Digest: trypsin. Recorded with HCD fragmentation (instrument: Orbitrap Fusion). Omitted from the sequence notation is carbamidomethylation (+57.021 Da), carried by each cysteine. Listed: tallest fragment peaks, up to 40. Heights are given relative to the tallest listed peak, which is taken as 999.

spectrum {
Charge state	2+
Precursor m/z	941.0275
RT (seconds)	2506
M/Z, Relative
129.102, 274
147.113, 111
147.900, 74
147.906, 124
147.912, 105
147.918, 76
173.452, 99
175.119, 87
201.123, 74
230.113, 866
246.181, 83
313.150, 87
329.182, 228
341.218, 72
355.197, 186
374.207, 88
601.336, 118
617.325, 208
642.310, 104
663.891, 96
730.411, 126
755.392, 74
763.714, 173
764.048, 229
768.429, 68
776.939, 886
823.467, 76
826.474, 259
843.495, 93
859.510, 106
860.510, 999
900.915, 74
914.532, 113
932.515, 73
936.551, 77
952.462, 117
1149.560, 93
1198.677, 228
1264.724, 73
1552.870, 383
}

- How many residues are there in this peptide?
  A total of 17 residues.

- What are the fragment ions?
  y1-H2O (129.102), y1 (147.113), b2 (230.113), y2 (246.181), b3 (329.182), LIN internal (341.218), PEK internal (355.197), y5 (617.325), y12^2 (663.891), y6 (730.411), y14-NH3^2 (768.429), y14^2 (776.939), y15^2 (826.474), y7 (843.495), y8 (914.532), parent-NH3^2 (932.515), y11 (1198.677), b12 (1264.724), y14 (1552.870)

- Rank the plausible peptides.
  TQVPEKGNLALINEQVK - secure, 99%

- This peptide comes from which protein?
  Nitrite reductase cytochrome c biogenesis protein NrfJ (nrfJ, A0AA86AKE7, Sulfurospirillum multivorans), residues 96 to 112.

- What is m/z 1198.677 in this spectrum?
  The ion observed at m/z 1198.677 is y11. It represents the last 11 residues (GNLALINEQVK), charge 1+.